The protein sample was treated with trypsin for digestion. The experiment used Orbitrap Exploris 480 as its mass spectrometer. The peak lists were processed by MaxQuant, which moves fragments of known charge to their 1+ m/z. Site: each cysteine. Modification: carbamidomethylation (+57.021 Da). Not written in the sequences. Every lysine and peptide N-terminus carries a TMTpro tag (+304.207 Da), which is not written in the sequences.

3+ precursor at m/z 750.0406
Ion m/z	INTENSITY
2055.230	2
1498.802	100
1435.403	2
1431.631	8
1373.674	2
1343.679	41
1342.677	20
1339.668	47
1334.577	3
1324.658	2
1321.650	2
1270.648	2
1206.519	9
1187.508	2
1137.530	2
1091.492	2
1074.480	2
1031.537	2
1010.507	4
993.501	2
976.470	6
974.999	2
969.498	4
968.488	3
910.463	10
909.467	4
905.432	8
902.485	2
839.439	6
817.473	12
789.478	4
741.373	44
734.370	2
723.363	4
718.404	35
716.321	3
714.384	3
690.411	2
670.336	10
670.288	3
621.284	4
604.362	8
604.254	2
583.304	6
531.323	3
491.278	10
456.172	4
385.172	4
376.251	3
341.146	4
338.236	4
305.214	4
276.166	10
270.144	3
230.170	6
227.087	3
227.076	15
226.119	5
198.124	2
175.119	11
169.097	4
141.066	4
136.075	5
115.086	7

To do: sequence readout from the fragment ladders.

Converting the precursor at m/z 750.0406 (3+) to neutral mass gives 2247.100 Da.

Series: y; read from: C-terminus; start: water plus a proton (19.018):
y1 175.119: +156.101 = R
y2 276.166: +101.047 = T
y? 621.284: +345.118 = residues left unassigned
y? 734.370: +113.086 = L/I
y? 905.432: +171.062 = tentatively G + N, order unknown
y? 976.470: +71.038 = A
y? 1091.492: +115.022 = D
y? 1206.519: +115.027 = D
y? 1334.577: +128.058 = Q
y? 1431.631: +97.054 = P
Mass difference, last y ion to MH+: 816.48 = residues left unassigned

The b ladder begins at 1.007 (a proton) and is read from the N-terminus:
b1 376.251: +375.244 = A with the terminal +304.21
b2 491.278: +115.027 = D
b3 604.362: +113.084 = L/I
b4 718.404: +114.042 = N
b5 817.473: +99.069 = V
b? 1343.679: +526.206 = residues left unassigned

So far the sequence reads ADLNVPQDDA<gap 171.062>L<gap 345.118>TR, with masses in place of the unread parts. L = Leu or Ile.

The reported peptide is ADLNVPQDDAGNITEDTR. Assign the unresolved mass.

The gap of 171.062 is GN, calculated 171.064.
The gap of 345.118 is TED, calculated 345.117.
The peptide's calculated mass is 2247.094 Da.

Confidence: 99%
Annotation: 175.119 = y1; 276.166 = y2; 305.214 = intact tag; 341.146 = int. PQD; 376.251 = b1; 456.172 = int. PQDD; 491.278 = b2; 604.254 = y5-NH3; 604.362 = b3; 621.284 = y5; 690.411 = a4; 716.321 = y13++; 718.404 = b4; 734.370 = y6; 789.478 = a5; 817.473 = b5; 905.432 = y8; 976.470 = y9; 1091.492 = y10; 1206.519 = y11; 1334.577 = y12; 1343.679 = b10; 1431.631 = y13